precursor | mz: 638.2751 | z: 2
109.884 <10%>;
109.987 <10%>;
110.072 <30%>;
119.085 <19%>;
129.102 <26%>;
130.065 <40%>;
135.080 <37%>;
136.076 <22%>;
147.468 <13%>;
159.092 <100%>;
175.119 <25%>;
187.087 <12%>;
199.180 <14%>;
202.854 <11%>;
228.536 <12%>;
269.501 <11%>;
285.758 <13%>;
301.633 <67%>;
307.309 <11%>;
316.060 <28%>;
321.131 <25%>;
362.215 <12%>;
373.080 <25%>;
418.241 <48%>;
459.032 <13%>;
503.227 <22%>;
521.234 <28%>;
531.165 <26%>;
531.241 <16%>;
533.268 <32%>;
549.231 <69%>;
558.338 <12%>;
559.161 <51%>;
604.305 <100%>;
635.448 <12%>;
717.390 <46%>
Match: C(+39.99)DGGWLADGSVR - 70%
Precursor neutral mass: 1274.536 Da
Fragment annotation: 159.09 [imm W] | 175.12 [y1] | 316.06 [b3] | 373.08 [b4] | 418.24 [y4] | 531.17 [a5] | 533.27 [y5] | 559.16 [b5] | 604.31 [y6] | 717.39 [y7]

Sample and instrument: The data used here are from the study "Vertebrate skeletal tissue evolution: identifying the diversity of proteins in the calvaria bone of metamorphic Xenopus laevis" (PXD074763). Organism(s): Xenopus laevis. Recorded for this sample: material: calvaria bone (frontoparietal); time: stage NF60 (metamorphic tadpole). For digestion, trypsin was used. These are HCD spectra acquired on Q Exactive HF-X.